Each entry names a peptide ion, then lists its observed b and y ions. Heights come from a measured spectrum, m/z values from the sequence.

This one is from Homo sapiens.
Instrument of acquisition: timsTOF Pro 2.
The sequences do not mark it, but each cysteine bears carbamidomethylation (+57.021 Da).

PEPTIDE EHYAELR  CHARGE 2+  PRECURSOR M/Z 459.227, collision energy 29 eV
651.346; 100 [y5]
288.203; 31 [y2]
417.246; 22 [y3]
267.109; 19 [b2]
501.209; 18 [b4]
488.283; 17 [y4]
788.405; 16 [y6]
430.172; 7 [b3]

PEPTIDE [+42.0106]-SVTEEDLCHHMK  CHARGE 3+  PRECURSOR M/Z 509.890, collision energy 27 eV
650.276; 100 [y10++]
1198.498; 84 [y9]
535.231; 80 [y8++]
413.197; 62 [y6++]
712.302; 55 [y5]
825.386; 51 [y6]
552.271; 42 [y4]
940.413; 38 [y7]
1069.455; 33 [y8]
415.212; 27 [y3]

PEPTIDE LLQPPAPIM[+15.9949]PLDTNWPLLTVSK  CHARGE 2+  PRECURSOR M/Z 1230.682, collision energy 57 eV
355.234; 100 [b3]
977.549; 91 [b9]
830.513; 81 [b8]
943.561; 66 [y8]
620.377; 60 [b6]
757.482; 51 [y7]
434.261; 38 [y4]
547.345; 17 [y5]